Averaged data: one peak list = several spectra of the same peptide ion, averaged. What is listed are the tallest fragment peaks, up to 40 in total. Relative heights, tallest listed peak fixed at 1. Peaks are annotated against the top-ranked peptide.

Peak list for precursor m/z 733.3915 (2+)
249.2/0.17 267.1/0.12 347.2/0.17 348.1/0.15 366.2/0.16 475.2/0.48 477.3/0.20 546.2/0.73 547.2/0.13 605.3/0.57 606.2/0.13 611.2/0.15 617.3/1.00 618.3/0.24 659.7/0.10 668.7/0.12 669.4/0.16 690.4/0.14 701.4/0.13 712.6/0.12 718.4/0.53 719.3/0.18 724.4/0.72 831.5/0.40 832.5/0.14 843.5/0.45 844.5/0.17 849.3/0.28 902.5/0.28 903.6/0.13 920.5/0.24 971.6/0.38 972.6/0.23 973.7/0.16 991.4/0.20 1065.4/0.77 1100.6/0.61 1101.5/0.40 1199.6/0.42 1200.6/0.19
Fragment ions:
- 347.2: y3 +ATR
- 475.2: y4 +Q
- 546.2: y5 +A
- 617.3: y6 +A
- 843.5: y8 +IL
- 971.6: y9 +Q
- 1100.6: y10 +E
- 1199.6: y11 +V
- 267.1: b2 +EH
- 366.2: b3 +V
- 849.3: b7
- 920.5: b8 +A
- 991.4: b9 +A
- 249.2: b2-H2O
- 605.3: b5-H2O
- 718.4: b6-H2O
- 831.5: b7-H2O
- 902.5: b8-H2O
- 477.3: b4-H2O or y9-H2O(2+)
- 724.4: parent-H2O(2+)
- 547.2: y5 isotope
- 618.3: y6 isotope
- 832.5: b7-H2O isotope
- 844.5: y8 isotope
- 903.6: b8-H2O isotope
- 972.6: y9 isotope
- 1101.5: y10 isotope
- 1200.6: y11 isotope
Sequences that fit:
  EHVEQILAAQATR | secure
Monoisotopic mass: 1464.7685 Da
Cleavages seen: 8 of 12
Source protein: Dephospho-CoA kinase (coaE, P0A6I9)
Residues: 150-162

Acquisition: The sample originates from Escherichia coli. Fragmentation = CID. Fragment m/z values are accurate only to about 0.5.